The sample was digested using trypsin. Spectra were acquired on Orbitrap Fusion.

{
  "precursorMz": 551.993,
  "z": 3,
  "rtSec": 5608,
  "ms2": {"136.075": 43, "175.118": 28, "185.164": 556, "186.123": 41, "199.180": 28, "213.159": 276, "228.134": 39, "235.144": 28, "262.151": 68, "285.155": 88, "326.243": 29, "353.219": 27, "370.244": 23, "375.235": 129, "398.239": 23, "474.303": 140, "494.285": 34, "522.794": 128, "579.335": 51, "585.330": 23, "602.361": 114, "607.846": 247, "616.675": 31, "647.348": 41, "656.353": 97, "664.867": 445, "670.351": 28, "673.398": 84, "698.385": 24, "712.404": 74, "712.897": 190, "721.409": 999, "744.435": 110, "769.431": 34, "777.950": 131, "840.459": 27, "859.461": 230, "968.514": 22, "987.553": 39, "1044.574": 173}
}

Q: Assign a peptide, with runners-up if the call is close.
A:
* VILNGLGKDAAQVISR (prob. 99%)

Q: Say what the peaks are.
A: 175.12 (y1), 185.16 (a2), 186.12 (internal GK), 213.16 (b2), 228.13 (internal LN), 262.15 (y2), 285.16 (internal LNG), 326.24 (b3), 375.24 (y3), 398.24 (internal ILNG), 474.30 (y4), 494.29 (y9(2+)), 522.79 (y10(2+)), 579.34 (y11(2+)), 585.33 (y5-NH3), 602.36 (y5), 607.85 (y12(2+)), 656.35 (y13-NH3(2+)), 664.87 (y13(2+)), 673.40 (y6), 712.40 (y14-H2O(2+)), 712.90 (y14-NH3(2+)), 721.41 (y14(2+)), 744.44 (y7), 769.43 (y15-NH3(2+)), 777.95 (y15(2+)), 859.46 (y8), 987.55 (y9), 1044.57 (y10)

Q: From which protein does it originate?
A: GGGtGRT protein (ABID13_005588, A0A3E2V281, Enterocloster citroniae), residues 151 to 166 (shared; other genes: 2).

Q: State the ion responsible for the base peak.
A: m/z 721.409: y14(2+), the last 14 residues (LNGLGKDAAQVISR), charge 2+.

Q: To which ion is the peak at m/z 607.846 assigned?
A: The m/z 607.846 peak is y12(2+), meaning the last 12 residues (GLGKDAAQVISR), charge 2+.